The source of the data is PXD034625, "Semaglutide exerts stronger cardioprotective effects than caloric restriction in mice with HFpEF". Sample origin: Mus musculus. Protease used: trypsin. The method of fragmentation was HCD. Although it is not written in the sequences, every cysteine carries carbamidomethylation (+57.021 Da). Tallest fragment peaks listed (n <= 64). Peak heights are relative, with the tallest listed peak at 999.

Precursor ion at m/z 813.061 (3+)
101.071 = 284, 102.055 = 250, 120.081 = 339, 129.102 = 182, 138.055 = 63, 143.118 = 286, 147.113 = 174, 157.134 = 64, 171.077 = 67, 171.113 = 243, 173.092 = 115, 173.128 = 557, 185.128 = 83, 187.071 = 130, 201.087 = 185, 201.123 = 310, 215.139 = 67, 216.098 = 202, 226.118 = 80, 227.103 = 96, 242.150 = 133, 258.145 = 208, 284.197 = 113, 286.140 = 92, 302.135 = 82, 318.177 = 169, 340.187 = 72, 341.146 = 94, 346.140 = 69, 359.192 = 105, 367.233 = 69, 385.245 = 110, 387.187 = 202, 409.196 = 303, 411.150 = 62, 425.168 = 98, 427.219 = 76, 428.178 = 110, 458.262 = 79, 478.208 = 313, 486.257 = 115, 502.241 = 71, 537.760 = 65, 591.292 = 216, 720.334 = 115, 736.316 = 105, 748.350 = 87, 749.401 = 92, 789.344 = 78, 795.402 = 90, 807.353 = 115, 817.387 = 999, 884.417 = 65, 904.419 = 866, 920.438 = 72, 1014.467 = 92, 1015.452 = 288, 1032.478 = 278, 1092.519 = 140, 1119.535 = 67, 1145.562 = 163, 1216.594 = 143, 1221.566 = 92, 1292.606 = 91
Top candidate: SLGEVN(+0.98)FTATAEALQSPELCGNK
P(correct): 0.95
Modifications: deamidation on N6
Theoretical neutral mass: 2436.1479 Da
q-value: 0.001
Protein: Pregnancy zone protein (Pzp, Q61838)
Protein positions: 876-898
Species: Mus musculus
Order taken from the database: S1-L2, N6-F7, T8-A9, T10-A11, G21-N22
Fragment annotation: immonium Q 101.071, immonium E 102.055, immonium F 120.081, y1-H2O 129.102, LG-CO internal 143.118, y1 147.113, AL-CO internal 157.134, LG internal 171.113, TA internal 173.092, a2 173.128, AL internal 185.128, GE internal 187.071, AE internal 201.087, b2 201.123, QS internal 216.098, PE internal 227.103, LQ internal 242.150, b3 258.145, GEV internal 286.140, TAE internal 302.135, y3 318.177, PEL internal 340.187, a4 359.192, b4 387.187, y7++ 409.196, SPEL internal 427.219, a5 458.262, y4 478.208, b5 486.257, y5 591.292, y6 720.334, b7 748.350, y7 817.387, y8 904.419, b9 920.438, y9-H2O 1014.467, y9-NH3 1015.452, y9 1032.478, b11 1092.519, y10 1145.562, y11 1216.594, b12 1221.566, b13 1292.606